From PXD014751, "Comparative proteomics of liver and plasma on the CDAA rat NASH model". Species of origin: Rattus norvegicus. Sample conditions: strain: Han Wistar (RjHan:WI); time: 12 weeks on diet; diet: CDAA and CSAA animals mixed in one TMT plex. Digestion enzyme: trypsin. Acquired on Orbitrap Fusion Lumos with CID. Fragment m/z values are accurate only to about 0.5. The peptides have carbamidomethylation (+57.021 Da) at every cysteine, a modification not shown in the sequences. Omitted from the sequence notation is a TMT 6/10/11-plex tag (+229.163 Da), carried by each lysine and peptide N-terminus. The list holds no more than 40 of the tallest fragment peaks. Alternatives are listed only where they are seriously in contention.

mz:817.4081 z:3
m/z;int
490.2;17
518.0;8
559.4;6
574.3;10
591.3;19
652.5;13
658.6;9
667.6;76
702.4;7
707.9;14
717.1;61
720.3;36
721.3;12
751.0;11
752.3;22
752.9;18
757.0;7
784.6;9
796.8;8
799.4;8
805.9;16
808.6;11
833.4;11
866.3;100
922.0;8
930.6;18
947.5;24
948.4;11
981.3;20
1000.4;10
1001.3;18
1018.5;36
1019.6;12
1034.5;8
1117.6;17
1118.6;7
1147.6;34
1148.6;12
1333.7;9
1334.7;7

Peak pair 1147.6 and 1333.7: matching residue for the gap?
The separation is 186.1, consistent with tryptophan (W) at residue mass 186.1.

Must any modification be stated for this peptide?
The answer is no.

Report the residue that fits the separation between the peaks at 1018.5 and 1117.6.
Subtraction gives 99.1, which matches the residue mass of valine (V) (99.1).

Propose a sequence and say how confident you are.
1. SFINNNDLWVANIETGEER (near certain, 99%)

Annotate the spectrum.
ion	m/z
y4	490.2
b7++	518.0
y5-NH3	574.3
y5	591.3
y11++	652.5
b9-H2O++	658.6
b9++	667.6
y6-H2O	702.4
b10-H2O++	707.9
b10++	717.1
y6	720.3
y6 isotope	721.3
b11++	752.3
y7	833.4
b13++	866.3
b14++	930.6
y8	947.5
y8 isotope	948.4
b15++	981.3
y9	1018.5
y9 isotope	1019.6
b7	1034.5
y10	1117.6
y10 isotope	1118.6
b8	1147.6
b8 isotope	1148.6
b9	1333.7
b9 isotope	1334.7